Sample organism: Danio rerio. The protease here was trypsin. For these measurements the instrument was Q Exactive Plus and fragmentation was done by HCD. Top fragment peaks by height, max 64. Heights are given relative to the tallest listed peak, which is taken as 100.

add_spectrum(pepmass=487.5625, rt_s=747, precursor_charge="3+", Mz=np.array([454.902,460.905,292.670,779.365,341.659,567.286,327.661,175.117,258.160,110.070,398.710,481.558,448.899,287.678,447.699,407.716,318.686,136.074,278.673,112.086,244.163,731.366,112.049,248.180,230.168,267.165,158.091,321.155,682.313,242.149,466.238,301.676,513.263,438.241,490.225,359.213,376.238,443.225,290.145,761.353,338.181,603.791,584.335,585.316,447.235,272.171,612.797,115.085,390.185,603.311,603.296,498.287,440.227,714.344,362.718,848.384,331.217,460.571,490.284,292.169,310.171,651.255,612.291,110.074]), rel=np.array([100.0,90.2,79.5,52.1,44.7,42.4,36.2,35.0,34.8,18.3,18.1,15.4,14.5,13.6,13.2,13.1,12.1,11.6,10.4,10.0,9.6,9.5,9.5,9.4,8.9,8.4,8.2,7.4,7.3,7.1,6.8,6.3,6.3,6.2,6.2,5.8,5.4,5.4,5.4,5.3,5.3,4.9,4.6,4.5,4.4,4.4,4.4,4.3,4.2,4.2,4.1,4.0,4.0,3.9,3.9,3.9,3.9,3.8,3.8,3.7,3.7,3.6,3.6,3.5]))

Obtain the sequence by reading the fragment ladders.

The neutral mass calculated from the precursor m/z 487.5625 and charge 3+ is 1459.666 Da.

Beginning at water plus a proton (19.018), read the y ions from the C-terminus:
y1 175.117: +156.099 = R
y2 338.181: +163.064 = Y
y3 466.238: +128.057 = Q
y4 567.286: +101.048 = T
Step from the last y ion to MH+: 893.39 = residues left unassigned

b series from the N-terminal end, starting value H+ (1.007):
b1 359.213: +358.206 = E with the terminal +229.16
b3 682.313: +323.100 = a gap (could be C(+57.02) + Y, in either order)
b4 779.365: +97.052 = P

Across the two ladders, b 779.365 to the complement of y 567.286: 115.03 = D

Partial sequence: [+229.1629]-E{323.100}PDTQYR.

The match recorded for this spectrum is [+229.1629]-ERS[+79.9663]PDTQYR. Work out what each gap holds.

RS[+79.9663] accounts for the 323.100 gap (calc. 323.099).
Calculated mass 1459.666 Da; observed 1459.666 Da.

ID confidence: firm, 99%
Assigned peaks: 112.086 = Imm-R-NH3 | 136.074 = Imm-Y | 158.091 = y1-NH3+ | 175.117 = y1+ | 230.168 = tag ion | 258.160 = b2++ | 292.670 = b3-H3PO4++ | 321.155 = y2-NH3+ | 331.217 = a1+ | 338.181 = y2+ | 341.659 = b3++ | 359.213 = b1+ | 390.185 = b4++ | 398.710 = b5-H3PO4++ | 447.699 = b5++ | 454.902 = precursor-H3PO4+++ | 466.238 = y3+ | 481.558 = precursor-H2O+++ | 498.287 = b2-NH3+ | 513.263 = b7-H3PO4++ | 567.286 = y4+ | 584.335 = b3-H3PO4+ | 682.313 = b3+ | 761.353 = b4-H2O+ | 779.365 = b4+ | 848.384 = y7-H3PO4+